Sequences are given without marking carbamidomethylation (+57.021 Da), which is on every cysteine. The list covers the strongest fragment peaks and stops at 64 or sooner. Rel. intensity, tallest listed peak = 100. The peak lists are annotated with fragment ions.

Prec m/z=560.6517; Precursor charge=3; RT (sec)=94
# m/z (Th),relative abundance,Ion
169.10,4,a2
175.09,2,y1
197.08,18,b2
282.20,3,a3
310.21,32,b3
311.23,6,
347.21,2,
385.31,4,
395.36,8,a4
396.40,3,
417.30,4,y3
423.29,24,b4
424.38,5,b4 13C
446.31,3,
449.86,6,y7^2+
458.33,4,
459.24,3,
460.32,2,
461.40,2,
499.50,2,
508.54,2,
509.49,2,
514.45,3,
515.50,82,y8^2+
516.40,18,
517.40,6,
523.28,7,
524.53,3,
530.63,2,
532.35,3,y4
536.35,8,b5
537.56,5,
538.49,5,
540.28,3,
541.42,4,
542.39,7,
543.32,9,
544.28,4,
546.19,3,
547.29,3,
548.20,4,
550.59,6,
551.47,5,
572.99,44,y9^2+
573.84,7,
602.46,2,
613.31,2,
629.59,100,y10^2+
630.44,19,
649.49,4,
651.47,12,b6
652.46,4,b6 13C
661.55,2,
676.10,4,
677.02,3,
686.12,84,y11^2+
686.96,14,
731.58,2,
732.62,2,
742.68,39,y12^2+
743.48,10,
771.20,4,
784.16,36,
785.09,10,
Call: (+26)-IGLLLDMPLRDIER (80%)

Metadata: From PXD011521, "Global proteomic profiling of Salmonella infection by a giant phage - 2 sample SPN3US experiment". The proteins were cleaved with trypsin. Run on LTQ Orbitrap Velos. Low-resolution MS/MS; allow 0.5 m/z on fragment masses.